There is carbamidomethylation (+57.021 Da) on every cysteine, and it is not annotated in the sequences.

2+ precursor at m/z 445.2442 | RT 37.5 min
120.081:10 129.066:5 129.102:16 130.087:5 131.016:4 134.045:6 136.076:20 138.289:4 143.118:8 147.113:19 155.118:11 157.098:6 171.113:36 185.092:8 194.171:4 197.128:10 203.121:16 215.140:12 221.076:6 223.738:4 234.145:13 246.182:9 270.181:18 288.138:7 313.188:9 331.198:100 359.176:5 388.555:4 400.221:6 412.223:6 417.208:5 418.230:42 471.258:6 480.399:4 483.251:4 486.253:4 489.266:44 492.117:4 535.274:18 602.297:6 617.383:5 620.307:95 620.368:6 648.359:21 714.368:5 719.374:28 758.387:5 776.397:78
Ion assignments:
331.198  y3+
620.307  y6+
776.397  y8+
489.266  y5+
418.230  y4+
171.113  b2+
719.374  y7+
147.113  y1+
270.181  b3+
129.102  y1-H2O+
234.145  y2+
313.188  y3-H2O+
143.118  a2+
185.092  int(SP)
288.138  int(GVM)
471.258  y5-H2O+
400.221  y4-H2O+
157.098  int(GV)
602.297  y6-H2O+
359.176  int(GVMA)
758.387  y8-H2O+
130.087  y1-NH3+
Proposed peptide: LGVMASPSK [very high]
Calculated monoisotopic mass: 888.4739 Da
Precursor mass error: -0.0 ppm
Intensity explained: 73%
Cleavages seen: 8 of 8
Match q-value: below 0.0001
Precursor neutral mass: 888.474 Da

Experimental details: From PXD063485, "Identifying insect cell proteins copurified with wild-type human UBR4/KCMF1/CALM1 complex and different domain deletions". The biological material was derived from Trichoplusia ni. The sample was digested using trypsin. Recorded with HCD fragmentation (instrument: Orbitrap Exploris 480).